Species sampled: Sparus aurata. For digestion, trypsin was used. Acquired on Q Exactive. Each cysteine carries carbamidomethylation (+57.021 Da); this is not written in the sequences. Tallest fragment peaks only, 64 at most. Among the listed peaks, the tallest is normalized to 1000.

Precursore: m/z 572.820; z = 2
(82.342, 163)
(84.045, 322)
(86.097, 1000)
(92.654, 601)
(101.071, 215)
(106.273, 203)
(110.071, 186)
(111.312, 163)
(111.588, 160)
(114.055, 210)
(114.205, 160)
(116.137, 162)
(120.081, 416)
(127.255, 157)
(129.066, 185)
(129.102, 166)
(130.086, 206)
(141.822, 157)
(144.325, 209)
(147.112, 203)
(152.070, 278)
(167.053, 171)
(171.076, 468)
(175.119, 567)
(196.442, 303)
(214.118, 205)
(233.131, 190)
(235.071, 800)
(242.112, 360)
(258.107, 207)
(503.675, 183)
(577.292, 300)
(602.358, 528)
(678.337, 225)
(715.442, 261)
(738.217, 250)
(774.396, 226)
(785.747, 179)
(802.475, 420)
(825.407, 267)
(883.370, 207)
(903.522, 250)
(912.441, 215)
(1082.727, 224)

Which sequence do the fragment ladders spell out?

The neutral mass calculated from the precursor m/z 572.820 and charge 2+ is 1143.625 Da.

y series, C-terminal residue first, counted from water plus a proton (19.018):
y1 175.119: +156.101 = R
y? 602.358: +427.239 = an unassigned stretch
y? 715.442: +113.084 = L/I
y? 802.475: +87.033 = S
y? 903.522: +101.047 = T
What remains between the final y ion and the whole peptide (MH+)? 241.11 = an unassigned stretch

b ladder, starting at 1.007 for a proton, read from the N-terminus:
b1 114.055: +113.048 = A with the terminal +42.01
b2 171.076: +57.021 = G
b3 242.112: +71.036 = A

These steps get as far as (ac)-AGATSL[427.239 Da]R, leaving the gaps open. Leu and Ile weigh the same, so both are written L.

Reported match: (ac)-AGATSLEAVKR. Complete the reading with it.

- EAVK: calculated 427.243, observed 427.239
Whole peptide: calculated 1143.625 Da, measured 1143.625.

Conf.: very high, 99%
Peak assignments: imm L/I at 86.097; y1 at 175.119; y5 at 602.358; b2 at 171.076; y7 at 802.475; b3 at 242.112; imm E-H2O at 84.045; y6 at 715.442; y8 at 903.522; b1 at 114.055; a3 at 214.118